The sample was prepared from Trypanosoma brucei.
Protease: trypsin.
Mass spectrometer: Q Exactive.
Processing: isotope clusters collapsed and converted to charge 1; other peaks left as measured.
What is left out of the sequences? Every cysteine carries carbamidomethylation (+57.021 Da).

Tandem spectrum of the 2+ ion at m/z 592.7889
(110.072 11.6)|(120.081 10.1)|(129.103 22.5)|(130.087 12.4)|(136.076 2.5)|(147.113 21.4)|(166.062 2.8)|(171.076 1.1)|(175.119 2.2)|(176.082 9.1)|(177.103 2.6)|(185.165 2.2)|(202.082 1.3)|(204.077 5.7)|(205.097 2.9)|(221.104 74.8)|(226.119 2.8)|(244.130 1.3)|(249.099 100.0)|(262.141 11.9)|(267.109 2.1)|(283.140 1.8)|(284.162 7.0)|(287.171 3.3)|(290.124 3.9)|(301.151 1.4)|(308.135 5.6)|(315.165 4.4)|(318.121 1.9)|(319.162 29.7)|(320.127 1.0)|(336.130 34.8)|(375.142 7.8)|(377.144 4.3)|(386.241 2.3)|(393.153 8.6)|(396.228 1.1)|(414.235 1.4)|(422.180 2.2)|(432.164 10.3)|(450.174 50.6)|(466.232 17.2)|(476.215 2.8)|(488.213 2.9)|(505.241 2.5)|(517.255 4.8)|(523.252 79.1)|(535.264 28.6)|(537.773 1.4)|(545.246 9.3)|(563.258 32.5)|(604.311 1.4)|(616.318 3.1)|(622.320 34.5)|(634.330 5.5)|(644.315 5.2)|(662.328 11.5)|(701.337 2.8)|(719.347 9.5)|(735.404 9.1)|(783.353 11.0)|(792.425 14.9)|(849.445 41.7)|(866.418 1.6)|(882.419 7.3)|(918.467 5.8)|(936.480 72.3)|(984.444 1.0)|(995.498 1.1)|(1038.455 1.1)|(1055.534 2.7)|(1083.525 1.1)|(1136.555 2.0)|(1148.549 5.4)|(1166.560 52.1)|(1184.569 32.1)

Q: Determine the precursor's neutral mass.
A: 1183.563 Da, found by subtracting 1.00728 from the m/z and multiplying the difference by 2.

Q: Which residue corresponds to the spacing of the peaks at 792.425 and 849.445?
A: The spacing of 57.020 matches glycine (G), whose residue mass is 57.021.

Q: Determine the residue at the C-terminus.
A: Residue: lysine (K).

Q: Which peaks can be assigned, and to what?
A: 110.07 is Imm-H | 120.08 is Imm-F | 129.10 is y1-H2O | 130.09 is y1-NH3 | 147.11 is y1 | 177.10 is int(GF-CO) | 202.08 is int(SGG) | 205.10 is int(GF) | 221.10 is a2 | 244.13 is y2-H2O | 249.10 is b2 | 262.14 is y2 | 301.15 is y3-H2O | 308.14 is a3 | 315.17 is int(SGGL) | 318.12 is b3-H2O | 319.16 is y3 | 320.13 is int(FGD) | 336.13 is b3 | 375.14 is b4-H2O | 377.14 is int(GFGD) | 393.15 is b4 | 422.18 is a5 | 432.16 is b5-H2O | 450.17 is b5 | 466.23 is y4 | 505.24 is y5-H2O | 523.25 is y5 | 535.26 is a6 | 545.25 is b6-H2O | 563.26 is b6 | 604.31 is y6-H2O | 622.32 is y6 | 634.33 is a7 | 644.32 is b7-H2O | 662.33 is b7 | 701.34 is b8-H2O | 719.35 is b8 | 735.40 is y7 | 792.43 is y8 | 849.45 is y9 | 866.42 is b9 | 918.47 is y10-H2O | 936.48 is y10 | 1055.53 is y11-H2O | 1184.57 is precursor

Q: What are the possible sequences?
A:
  [Gln->pyro-Glu]-QHSGGLVGFGDK [near certain]